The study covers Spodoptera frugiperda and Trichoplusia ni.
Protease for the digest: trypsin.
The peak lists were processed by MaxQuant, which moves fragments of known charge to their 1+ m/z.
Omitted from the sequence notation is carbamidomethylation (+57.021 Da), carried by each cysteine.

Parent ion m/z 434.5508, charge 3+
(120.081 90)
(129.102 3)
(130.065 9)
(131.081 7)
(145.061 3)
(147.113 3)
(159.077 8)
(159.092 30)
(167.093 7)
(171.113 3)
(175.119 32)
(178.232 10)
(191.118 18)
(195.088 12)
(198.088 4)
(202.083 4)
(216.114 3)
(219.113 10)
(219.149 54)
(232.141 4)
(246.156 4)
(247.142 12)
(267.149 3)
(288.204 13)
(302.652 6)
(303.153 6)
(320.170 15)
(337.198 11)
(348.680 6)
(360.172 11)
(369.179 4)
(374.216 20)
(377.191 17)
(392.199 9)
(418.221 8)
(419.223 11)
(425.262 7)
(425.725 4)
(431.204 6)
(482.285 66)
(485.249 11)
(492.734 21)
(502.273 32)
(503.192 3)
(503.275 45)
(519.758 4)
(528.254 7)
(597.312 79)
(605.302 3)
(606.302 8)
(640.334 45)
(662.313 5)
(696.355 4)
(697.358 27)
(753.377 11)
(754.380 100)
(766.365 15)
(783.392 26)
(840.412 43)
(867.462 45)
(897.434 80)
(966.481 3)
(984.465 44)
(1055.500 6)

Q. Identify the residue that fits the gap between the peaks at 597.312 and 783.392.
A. A residue mass of 186.079, that of tryptophan (W), matches the observed gap of 186.080.

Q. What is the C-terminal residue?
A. The residue is arginine (R).

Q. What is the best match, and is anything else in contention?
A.
- VFASGGWDGHIR, probability 99%

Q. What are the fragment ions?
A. F immonium (120.081) | y(8) (897.434) | y(5) (597.312) | y(4) (482.285) | a(2) (219.149) | y(9) (984.465) | y(7) (840.412) | y(1) (175.119) | W immonium (159.092) | y(6) (783.392) | y(9)++ (492.734) | int. FA-CO (191.118) | y(6)-NH3 (766.365) | y(2) (288.204) | b(2) (247.142) | int. GH (195.088) | int. FA (219.113) | y(6)++ (392.199) | int. AS (159.077) | y(3) (425.262) | int. AS-CO (131.081) | int. GH-CO (167.093) | y(10)++ (528.254) | y(10) (1055.500) | int. SGG (202.083) | int. SG (145.061)

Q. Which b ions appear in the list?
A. b2.

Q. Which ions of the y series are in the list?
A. y1, y2, y3, y4, y5, y6, y7, y8, y9 and y10.

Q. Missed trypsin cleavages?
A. No.